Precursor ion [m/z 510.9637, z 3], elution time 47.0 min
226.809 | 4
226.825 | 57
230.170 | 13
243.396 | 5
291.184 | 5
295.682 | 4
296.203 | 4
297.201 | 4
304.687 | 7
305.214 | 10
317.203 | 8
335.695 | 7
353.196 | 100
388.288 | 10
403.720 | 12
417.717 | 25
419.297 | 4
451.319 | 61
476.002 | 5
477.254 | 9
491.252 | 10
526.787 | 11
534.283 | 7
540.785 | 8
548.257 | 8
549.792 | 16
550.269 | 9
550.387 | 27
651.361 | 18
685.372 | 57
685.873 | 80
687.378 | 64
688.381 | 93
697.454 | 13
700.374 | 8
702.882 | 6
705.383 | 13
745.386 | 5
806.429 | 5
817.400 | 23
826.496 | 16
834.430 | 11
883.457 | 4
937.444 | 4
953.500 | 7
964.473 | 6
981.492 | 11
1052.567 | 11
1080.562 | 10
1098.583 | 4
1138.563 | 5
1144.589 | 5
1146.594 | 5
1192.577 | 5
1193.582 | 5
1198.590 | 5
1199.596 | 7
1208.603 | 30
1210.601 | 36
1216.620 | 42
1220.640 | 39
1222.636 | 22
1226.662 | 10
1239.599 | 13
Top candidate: (+304.21)-REDEFVK(+304.21)
Match probability: 98%
Modified residues: a TMTpro tag on the N-terminus and a TMTpro tag on K7 | Chemical formula: C56[13C]14H113N13[15N]4O20 | Calculated mass: 1529.8699 Da | Precursor error: -0.4 ppm | Share of listed intensity explained: 39% | Bond coverage: 5 of 6
Identified fragments:
m/z 353.196: b3^2+
m/z 687.378: b3-H2O
m/z 451.319: y1
m/z 550.387: y2
m/z 417.717: b4^2+
m/z 817.400: b4-NH3
m/z 826.496: y4
m/z 705.383: b3
m/z 697.454: y3
m/z 834.430: b4
m/z 981.492: b5
m/z 526.787: y6-H2O^2+
m/z 1052.567: y6-H2O
m/z 305.214: cleaved tag
m/z 1080.562: b6
m/z 491.252: b5^2+
m/z 540.785: b6^2+
m/z 953.500: a5
m/z 964.473: b5-NH3
m/z 806.429: a4
m/z 295.682: b2^2+

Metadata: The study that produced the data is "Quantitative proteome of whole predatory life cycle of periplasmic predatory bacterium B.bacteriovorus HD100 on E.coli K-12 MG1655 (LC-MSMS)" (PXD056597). Organism of origin: Bdellovibrio bacteriovorus HD100. Recorded for this sample: strain: HD100 and K-12 MG1655; material: cell pellet; genotype: wild type; medium: Ca/HEPES buffer. Proteolysis was carried out with trypsin. Which instrument? Orbitrap Fusion Lumos.